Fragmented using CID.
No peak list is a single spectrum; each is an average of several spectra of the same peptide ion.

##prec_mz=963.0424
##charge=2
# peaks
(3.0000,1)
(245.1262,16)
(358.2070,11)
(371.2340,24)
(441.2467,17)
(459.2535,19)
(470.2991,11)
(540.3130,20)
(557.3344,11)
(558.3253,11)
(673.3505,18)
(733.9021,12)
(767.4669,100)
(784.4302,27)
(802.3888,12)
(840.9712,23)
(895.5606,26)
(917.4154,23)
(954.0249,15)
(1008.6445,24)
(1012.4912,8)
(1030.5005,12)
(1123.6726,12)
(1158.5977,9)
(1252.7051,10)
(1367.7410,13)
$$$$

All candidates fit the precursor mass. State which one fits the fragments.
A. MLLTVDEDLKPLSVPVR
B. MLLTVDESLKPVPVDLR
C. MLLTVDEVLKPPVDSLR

A; MLLTVDEDLKPLSVPVR.

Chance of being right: 99%
Fragment annotation: 245.1262 is b2 | 358.2070 is b3 | 371.2340 is y3 | 441.2467 is b4-H2O | 459.2535 is b4 | 470.2991 is y4 | 540.3130 is b5-H2O | 557.3344 is y5 | 558.3253 is b5 | 673.3505 is b6 | 733.9021 is y13++ | 767.4669 is y7 | 784.4302 is y14++ | 802.3888 is b7 | 840.9712 is y15++ | 895.5606 is y8 | 917.4154 is b8 | 954.0249 is precursor-H2O++ | 1008.6445 is y9 | 1012.4912 is b9-H2O | 1030.5005 is b9 | 1123.6726 is y10 | 1158.5977 is b10 | 1252.7051 is y11 | 1367.7410 is y12